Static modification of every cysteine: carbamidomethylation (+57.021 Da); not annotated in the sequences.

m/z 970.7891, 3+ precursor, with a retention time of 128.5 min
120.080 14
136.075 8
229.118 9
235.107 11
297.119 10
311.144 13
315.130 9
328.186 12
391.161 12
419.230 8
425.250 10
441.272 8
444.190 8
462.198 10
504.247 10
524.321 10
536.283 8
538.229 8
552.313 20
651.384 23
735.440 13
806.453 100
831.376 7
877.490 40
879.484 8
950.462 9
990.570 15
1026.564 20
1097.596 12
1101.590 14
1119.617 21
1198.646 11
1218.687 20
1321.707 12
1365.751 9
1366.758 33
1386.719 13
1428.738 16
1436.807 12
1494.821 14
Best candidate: ENAFFDPNTEM[Oxidation]GLTETAYQFTAGVLK
Estimated probability: 0.90
Runners-up: none
Mods: oxidation on M11
Calculated mass: 2909.3429 Da
Intensity explained: 21%
Bond coverage: 7 of 25
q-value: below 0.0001
Explained peaks: y7 735.440, y9 1026.564, y10 1097.596, y11 1198.646, y13 1428.738, b3 315.130, b4 462.198, b3-H2O 297.119, b4-H2O 444.190, imm F 120.080, imm Y 136.075

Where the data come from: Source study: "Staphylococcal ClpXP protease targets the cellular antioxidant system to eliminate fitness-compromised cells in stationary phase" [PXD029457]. Source species: Staphylococcus aureus. The enzyme used for digestion was trypsin. The measurements were made on Orbitrap Fusion Lumos.